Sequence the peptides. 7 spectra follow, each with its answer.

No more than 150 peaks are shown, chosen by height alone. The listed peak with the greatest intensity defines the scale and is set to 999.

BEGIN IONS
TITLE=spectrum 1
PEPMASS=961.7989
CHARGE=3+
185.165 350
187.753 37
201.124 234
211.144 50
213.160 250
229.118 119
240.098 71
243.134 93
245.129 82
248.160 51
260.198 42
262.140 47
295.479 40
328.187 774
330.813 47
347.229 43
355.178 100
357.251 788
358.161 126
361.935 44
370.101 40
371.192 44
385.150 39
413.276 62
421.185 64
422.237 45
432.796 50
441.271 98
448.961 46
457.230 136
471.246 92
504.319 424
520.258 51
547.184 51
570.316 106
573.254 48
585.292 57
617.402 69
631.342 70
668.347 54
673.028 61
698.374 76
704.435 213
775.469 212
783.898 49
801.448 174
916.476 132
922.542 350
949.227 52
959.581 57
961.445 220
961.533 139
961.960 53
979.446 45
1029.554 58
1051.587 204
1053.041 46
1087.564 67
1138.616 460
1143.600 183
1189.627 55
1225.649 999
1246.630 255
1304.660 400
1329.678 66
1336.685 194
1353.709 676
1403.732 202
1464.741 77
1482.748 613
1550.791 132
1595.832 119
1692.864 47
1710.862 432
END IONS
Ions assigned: y2 (262.140); b6-H2O (547.184); y5 (631.342); y7 (801.448); y8 (916.476); y9 (1029.554); y10 (1143.600); y11 (1329.678)
Interpretation: GDGM[+15.9949]TSAVASIGSIYQWNLDGLQQLDK
Assignment confidence: probable, 90%

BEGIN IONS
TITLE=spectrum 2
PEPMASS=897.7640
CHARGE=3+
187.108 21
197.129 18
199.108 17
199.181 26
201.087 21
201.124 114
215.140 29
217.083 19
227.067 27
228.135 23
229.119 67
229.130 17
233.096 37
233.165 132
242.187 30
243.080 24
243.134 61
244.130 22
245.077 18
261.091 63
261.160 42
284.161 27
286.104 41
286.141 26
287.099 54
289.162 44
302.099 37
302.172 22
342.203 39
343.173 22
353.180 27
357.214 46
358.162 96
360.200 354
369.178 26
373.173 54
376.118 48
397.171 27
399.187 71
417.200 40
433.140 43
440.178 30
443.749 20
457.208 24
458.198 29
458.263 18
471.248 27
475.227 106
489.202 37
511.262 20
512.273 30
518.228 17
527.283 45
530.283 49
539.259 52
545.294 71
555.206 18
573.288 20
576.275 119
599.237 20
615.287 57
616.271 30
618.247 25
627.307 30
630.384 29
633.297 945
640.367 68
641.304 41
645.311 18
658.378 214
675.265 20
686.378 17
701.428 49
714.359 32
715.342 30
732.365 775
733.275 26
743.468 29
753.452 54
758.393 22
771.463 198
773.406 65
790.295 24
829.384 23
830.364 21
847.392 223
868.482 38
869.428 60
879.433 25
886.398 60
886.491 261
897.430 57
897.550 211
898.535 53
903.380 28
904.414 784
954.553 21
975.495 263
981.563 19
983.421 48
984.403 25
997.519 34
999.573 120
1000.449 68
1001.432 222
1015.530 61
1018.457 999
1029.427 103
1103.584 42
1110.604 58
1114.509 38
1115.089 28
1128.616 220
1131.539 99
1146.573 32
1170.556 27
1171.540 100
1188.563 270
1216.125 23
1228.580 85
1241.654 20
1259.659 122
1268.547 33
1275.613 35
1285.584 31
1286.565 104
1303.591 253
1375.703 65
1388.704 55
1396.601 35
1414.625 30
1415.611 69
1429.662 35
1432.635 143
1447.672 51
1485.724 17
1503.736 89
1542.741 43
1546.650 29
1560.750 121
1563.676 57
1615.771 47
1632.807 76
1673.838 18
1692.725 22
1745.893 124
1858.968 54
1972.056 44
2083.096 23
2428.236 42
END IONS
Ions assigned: int SL (201.124); int LE-CO (215.140); int DT (217.083); int ED-H2O (227.067); int LN (228.135); int ID (229.119); int EM-CO (233.096); b2 (242.187); int EM-H2O (243.080); int LE (243.134); int KD (244.130); int ED (245.077); int EM (261.091); int TSL-H2O (284.161); int DGL (286.141); int NGD (287.099); y2 (289.162); int EDG (302.099); int TSL (302.172); int LID (342.203); y3-NH3 (343.173); b3 (357.214); int DLE (358.162); y3 (360.200); int DVGT (373.173); int MED (376.118); int DTSL (417.200); int MEDG (433.140); b8(2+) (443.749); y4-NH3 (458.198); b4 (458.263); int IDLE (471.248); y4 (475.227); int DLEM (489.202); b5-H2O (527.283); b5 (545.294); y5 (576.275); y6-H2O (615.287); y6-NH3 (616.271); a6 (630.384); y6 (633.297); b6-H2O (640.367); b6 (658.378); y7-H2O (714.359); y7-NH3 (715.342); y7 (732.365); a7 (743.468); b7-H2O (753.452); b7 (771.463); y8-H2O (829.384); y8-NH3 (830.364); y8 (847.392); b8-H2O (868.482); y9-H2O (886.398); b8 (886.491); y9 (904.414); b9-H2O (981.563); b9 (999.573); y10-H2O (1000.449); y10-NH3 (1001.432); y10 (1018.457); b10-H2O (1110.604); y11-NH3 (1114.509); b10 (1128.616); y11 (1131.539); y12-H2O (1170.556); y12-NH3 (1171.540); y12 (1188.563); b11-H2O (1241.654); b11 (1259.659); y13-H2O (1285.584); y13-NH3 (1286.565); y13 (1303.591); b12 (1388.704); y14-H2O (1414.625); y14-NH3 (1415.611); y14 (1432.635); b13-H2O (1485.724); b13 (1503.736); b14-H2O (1542.741); y15-NH3 (1546.650); b14 (1560.750); y15 (1563.676); b15 (1673.838); y16 (1692.725)
Interpretation: IKDTSLIDLEMEDGLNGDVGTDANR
Assignment confidence: secure, 99%

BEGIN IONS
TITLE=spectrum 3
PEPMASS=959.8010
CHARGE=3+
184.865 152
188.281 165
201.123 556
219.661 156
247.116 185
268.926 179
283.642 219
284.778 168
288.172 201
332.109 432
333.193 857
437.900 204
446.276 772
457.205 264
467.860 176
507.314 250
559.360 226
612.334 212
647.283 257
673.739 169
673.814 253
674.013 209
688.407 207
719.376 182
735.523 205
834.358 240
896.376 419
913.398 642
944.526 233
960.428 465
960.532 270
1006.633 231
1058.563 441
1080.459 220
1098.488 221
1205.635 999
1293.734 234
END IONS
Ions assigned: a2 (201.123); int TDD (332.109); y2 (333.193); y3 (446.276); b4 (457.205); y4 (559.360); y5 (688.407); b8-NH3 (896.376); b8 (913.398); y7 (944.526); y8 (1058.563); y9 (1205.635)
Interpretation: DLNNNDNITTITDDIFNQQEIIWK
Assignment confidence: probable, 90%

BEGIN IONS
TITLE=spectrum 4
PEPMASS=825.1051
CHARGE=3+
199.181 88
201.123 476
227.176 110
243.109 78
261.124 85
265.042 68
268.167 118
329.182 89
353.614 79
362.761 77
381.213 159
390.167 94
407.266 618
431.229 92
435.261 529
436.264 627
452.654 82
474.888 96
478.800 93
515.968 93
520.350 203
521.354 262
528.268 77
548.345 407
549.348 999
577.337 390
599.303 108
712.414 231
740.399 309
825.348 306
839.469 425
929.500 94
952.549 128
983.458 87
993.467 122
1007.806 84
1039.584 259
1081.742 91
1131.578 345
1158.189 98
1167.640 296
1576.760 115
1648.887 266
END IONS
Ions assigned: b2 (201.123); int PVA (268.167); int TLN (329.182); y3 (381.213); int PYE (390.167); int YPVA (431.229); y5 (577.337); y6 (740.399); y7 (839.469); y8 (952.549); y9 (1039.584); y10 (1167.640)
Interpretation: TVFPYETLNQIQSLVYPVAYK
Assignment confidence: probable, 90%

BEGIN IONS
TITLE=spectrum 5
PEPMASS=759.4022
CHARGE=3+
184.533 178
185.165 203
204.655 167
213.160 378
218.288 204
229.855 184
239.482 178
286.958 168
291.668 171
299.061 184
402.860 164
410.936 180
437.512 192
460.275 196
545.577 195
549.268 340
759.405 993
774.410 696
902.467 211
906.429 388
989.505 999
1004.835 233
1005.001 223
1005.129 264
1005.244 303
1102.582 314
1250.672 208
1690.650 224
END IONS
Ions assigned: a2 (185.165); b2 (213.160); precursor(3+) (759.405); y7 (774.410); y8 (902.467); y9 (989.505); y10 (1102.582)
Interpretation: VLLDDLTAWFISQGSENVIR
Assignment confidence: probable, 90%

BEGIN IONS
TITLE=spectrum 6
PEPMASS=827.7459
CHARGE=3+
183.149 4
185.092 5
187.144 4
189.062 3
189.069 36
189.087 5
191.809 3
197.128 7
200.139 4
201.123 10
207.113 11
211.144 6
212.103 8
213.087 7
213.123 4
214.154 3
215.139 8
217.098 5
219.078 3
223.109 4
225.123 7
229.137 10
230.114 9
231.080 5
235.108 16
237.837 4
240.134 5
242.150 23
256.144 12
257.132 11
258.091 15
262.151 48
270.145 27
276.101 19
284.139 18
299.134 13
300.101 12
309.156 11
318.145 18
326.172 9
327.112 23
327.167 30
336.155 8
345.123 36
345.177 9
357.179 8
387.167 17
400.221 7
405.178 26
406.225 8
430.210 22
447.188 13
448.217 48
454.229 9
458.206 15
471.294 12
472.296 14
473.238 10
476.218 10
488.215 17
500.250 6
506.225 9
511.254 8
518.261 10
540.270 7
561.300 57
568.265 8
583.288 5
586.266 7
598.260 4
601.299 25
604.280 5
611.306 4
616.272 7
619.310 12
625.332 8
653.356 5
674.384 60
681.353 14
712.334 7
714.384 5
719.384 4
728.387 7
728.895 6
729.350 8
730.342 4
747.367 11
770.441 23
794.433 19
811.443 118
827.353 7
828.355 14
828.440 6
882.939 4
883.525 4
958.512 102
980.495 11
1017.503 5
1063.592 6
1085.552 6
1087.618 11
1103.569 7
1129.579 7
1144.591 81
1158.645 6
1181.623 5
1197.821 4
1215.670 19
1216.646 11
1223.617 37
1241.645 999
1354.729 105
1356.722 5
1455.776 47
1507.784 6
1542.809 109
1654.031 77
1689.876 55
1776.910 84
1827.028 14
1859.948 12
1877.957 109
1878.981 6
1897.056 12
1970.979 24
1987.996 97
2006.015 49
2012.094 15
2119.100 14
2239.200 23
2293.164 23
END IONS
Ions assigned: int LP-CO (183.149); int TL-CO (187.144); b2 (189.069); int TS (189.087); int TL-H2O (197.128); int SL (201.123); int SF-CO (207.113); int LP (211.144); int QT-H2O (212.103); int LQ-CO (214.154); int TL (215.139); int SF-H2O (217.098); int MS (219.078); int QT (230.114); int SF (235.108); int LQ (242.150); int PW-CO (256.144); b3-H2O (258.091); y2 (262.151); b3 (276.101); int PW (284.139); int TSF-H2O (318.145); int TSF (336.155); b4-H2O (345.123); y7(2+) (406.225); y4 (448.217); b5-H2O (458.206); b5 (476.218); y5 (561.300); int PWFH (568.265); b6-H2O (586.266); b6 (604.280); y6 (674.384); int PWFHL (681.353); y12-H2O(2+) (719.384); y12(2+) (728.387); y12(2+) isotope (728.895); int PWFHLL (794.433); y7 (811.443); y8 (958.512); b18(2+) (1017.503); y19(2+) (1103.569); y9 (1144.591); y10 (1241.645); y11 (1354.729); y12 (1455.776); y13 (1542.809); y14 (1689.876); y15 (1776.910); y16-H2O (1859.948); y16 (1877.957); y17-H2O (1987.996); y17 (2006.015); y18 (2119.100); y20 (2293.164)
Interpretation: GMSSLQTSFSTLPWFHLLGESR
Assignment confidence: secure, 99%

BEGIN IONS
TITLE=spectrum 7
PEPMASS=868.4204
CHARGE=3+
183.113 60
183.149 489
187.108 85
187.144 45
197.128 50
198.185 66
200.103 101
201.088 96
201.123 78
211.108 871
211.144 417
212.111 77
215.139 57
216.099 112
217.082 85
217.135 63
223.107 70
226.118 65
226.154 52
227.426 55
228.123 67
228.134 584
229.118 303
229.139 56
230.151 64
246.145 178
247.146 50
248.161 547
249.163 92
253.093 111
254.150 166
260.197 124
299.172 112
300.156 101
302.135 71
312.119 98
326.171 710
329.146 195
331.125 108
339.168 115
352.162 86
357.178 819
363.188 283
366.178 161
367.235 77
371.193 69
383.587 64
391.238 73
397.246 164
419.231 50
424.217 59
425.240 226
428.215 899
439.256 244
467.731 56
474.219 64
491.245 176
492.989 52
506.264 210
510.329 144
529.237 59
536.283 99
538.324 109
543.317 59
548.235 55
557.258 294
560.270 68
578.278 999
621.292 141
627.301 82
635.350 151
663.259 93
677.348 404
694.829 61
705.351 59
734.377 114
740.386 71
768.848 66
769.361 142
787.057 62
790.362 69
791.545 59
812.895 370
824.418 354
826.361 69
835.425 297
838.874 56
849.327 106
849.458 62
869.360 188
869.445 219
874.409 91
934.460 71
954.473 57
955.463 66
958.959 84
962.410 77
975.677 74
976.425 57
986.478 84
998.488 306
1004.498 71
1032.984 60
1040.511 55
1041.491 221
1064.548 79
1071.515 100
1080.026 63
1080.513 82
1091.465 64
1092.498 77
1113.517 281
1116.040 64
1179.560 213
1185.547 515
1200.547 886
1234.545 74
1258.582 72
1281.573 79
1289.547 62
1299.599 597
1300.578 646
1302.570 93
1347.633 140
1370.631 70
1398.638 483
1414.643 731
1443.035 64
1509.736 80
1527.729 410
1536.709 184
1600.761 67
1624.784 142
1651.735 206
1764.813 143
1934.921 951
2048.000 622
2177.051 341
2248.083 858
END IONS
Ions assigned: a2 (201.123); b2-H2O (211.108); b2-H2O isotope (212.111); b2 (229.118); y2-H2O (230.151); y2 (248.161); y2 isotope (249.163); int VQA (299.172); int EIG (300.156); int QAE (329.146); int SQD (331.125); b3-H2O (339.168); int DHV (352.162); b3 (357.178); y3 (363.188); int LDH (366.178); int AEIG (371.193); b4 (428.215); y4-NH3 (474.219); y4 (491.245); b5 (557.258); y5-H2O (560.270); y5 (578.278); y6 (677.348); y7 (824.418); y22-NH3(2+) (1179.560); y13 (1398.638)
Interpretation: [+42.0106]-SVQAEIGILDHVDGSSEFVSQDTK
Assignment confidence: probable, 90%

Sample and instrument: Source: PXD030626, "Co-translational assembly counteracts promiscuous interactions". Origin (species): Saccharomyces cerevisiae. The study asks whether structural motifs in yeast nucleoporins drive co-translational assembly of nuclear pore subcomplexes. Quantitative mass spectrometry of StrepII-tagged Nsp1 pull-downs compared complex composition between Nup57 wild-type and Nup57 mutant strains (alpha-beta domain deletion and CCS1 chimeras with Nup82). Proteins were cut into peptides with trypsin. The peptides were measured on Orbitrap Fusion Lumos. Multiply charged fragments may be listed at their singly charged m/z, since the data were charge-deconvoluted.